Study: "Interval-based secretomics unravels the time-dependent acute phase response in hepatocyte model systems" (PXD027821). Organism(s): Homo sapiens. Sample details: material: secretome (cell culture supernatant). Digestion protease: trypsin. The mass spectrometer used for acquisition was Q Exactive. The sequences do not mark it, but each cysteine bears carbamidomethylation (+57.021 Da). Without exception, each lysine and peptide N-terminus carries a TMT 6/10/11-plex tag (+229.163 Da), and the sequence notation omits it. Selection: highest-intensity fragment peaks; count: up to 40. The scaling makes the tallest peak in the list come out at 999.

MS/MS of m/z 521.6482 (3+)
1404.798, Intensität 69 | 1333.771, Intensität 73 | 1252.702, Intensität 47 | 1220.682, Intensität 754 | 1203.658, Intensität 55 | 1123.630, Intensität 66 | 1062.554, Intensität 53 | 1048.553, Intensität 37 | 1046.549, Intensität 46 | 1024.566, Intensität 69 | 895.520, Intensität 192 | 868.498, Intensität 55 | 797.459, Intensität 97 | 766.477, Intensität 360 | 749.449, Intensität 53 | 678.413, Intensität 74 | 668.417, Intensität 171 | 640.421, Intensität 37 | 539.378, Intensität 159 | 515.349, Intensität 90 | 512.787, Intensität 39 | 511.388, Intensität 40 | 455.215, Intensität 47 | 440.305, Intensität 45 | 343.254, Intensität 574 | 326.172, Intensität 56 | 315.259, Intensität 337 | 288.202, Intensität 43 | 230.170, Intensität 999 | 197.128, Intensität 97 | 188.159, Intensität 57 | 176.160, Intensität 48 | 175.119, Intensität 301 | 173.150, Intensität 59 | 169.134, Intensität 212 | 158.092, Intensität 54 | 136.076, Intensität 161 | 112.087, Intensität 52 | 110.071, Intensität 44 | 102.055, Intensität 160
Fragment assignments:
| m/z | ion |
|---|---|
| 175.119 | y1 |
| 766.477 | y4 |
| 895.520 | y5 |
| 1024.566 | y6 |
| 512.787 | y6 2+ |
| 1123.630 | y7 |
| 1220.682 | y8 |
| 343.254 | b1 |
| 440.305 | b2 |
| 539.378 | b3 |
| 668.417 | b4 |
| 797.459 | b5 |
| 868.498 | b6 |
| 158.092 | y1-NH3 |
| 515.349 | y2-NH3 |
| 678.413 | y3-NH3 |
| 749.449 | y4-NH3 |
| 1203.658 | y8-NH3 |
| 315.259 | a1 |
| 640.421 | a4 |
| 169.134 | int. PV-CO |
| 197.128 | int. PV |
| 326.172 | int. PVE |
| 455.215 | int. PVEE |
| 102.055 | immonium E |
| 112.087 | immonium R-NH3 |
| 136.076 | immonium Y |
| 230.170 | tag ion |
Possible sequences:
#1 LPVEEAYKR (prob. 99%)
Modified residues: only the fixed ones
Molecular formula: C66[13C]8H121N15[15N]2O19
Calculated monoisotopic mass: 1561.9234 Da
Intensity explained: 90%
Backbone bonds with an ion: 7 of 8
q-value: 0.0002
Protein match: Desmoplakin (DSP, P15924)
Protein positions: 2310-2318
Organism: Homo sapiens
Residues the ladder does not order: Y7-K8